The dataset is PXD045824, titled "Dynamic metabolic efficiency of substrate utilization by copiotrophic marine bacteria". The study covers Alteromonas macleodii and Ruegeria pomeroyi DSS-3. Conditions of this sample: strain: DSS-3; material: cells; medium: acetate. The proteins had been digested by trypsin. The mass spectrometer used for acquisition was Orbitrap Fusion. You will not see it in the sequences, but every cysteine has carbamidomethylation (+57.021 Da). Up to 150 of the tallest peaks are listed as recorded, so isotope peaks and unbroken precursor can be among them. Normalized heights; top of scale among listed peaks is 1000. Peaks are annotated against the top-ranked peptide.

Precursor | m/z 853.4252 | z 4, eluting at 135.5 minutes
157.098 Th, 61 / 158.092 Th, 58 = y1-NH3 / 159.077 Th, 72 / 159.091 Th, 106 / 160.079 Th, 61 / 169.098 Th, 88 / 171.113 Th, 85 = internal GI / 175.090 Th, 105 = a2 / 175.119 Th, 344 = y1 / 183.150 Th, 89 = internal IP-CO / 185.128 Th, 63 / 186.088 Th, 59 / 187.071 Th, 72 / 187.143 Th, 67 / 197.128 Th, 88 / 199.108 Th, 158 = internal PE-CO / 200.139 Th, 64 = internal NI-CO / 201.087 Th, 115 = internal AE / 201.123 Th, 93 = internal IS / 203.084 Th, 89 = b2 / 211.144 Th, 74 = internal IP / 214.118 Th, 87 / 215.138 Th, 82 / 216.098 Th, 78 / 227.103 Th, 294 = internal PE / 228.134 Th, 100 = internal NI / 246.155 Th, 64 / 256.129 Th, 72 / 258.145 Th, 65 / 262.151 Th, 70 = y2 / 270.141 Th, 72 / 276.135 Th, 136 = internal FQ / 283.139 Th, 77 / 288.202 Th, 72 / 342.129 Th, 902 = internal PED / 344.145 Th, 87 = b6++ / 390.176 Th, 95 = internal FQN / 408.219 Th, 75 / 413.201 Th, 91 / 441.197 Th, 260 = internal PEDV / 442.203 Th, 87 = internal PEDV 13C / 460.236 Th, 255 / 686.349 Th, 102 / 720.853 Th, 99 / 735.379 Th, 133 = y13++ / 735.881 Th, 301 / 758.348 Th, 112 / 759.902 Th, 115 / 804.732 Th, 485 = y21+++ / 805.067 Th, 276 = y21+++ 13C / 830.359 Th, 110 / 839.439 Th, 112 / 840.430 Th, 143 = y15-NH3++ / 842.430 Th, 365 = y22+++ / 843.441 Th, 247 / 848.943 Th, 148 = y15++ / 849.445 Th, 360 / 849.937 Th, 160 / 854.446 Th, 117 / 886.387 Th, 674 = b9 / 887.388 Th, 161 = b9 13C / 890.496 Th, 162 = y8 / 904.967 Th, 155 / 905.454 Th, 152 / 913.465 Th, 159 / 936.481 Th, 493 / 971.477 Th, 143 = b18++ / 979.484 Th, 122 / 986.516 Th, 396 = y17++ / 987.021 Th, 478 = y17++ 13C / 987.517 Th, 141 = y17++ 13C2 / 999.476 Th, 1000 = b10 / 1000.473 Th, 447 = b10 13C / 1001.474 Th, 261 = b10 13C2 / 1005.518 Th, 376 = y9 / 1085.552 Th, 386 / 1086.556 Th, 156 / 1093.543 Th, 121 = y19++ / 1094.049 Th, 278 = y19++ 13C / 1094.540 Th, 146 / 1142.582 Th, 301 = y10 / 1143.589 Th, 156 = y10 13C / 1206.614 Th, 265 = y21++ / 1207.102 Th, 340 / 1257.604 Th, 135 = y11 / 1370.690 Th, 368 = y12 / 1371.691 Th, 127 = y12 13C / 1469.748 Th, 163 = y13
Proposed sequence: MAEAFHAAGIPEDVFQNIVLDHDTTAELISR [firm, 99%]
Calculated mass: 3409.6613 Da | Explained intensity: 66% | Protein: Aldehyde dehydrogenase, putative (SPO2608, Q5LQ87) | Residues: 168-198 | Organism: Ruegeria pomeroyi | Residues whose order the peaks leave open: M1-A2, E3-H6, A7-G9, P11-E12, D13-V14, F15-Q16, N17-I18, T24-I29